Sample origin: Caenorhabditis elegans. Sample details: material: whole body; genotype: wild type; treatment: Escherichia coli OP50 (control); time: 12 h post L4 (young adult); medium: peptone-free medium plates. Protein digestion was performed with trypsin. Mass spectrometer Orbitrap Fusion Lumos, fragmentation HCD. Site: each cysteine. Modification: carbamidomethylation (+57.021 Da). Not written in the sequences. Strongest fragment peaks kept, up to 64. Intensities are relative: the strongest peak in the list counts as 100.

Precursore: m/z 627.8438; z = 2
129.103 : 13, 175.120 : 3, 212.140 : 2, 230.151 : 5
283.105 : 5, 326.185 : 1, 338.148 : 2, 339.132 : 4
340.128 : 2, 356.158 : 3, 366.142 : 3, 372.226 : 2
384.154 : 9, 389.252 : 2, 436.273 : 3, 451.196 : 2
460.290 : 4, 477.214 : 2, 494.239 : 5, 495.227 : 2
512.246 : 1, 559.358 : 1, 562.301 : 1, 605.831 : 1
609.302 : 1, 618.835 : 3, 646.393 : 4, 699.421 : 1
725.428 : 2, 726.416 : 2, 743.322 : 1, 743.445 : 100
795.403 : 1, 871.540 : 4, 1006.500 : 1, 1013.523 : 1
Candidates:
1. (pyro)-QGNTKPSVATLR | 0.99
PTMs: cyclisation to pyroglutamate on the N-terminus; Molecular formula: C53H91N17O18; Cleavages seen: 8 of 11; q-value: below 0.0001; Organism: Caenorhabditis elegans; Precursor neutral mass: 1253.673 Da; Stretches of unproven order: Q1-N3, T10-L11
Annotation: 175.120 (y1), 212.140 (int. TK-H2O), 230.151 (int. TK), 283.105 (b3), 356.158 (a4), 366.142 (b4-H2O), 372.226 (y7 2+), 384.154 (b4), 389.252 (y3), 436.273 (y8 2+), 460.290 (y4), 494.239 (b5-H2O), 495.227 (b5-NH3), 512.246 (b5), 559.358 (y5), 609.302 (b6), 618.835 (precursor-H2O 2+), 646.393 (y6), 725.428 (y7-H2O), 726.416 (y7-NH3), 743.445 (y7), 795.403 (b8), 871.540 (y8)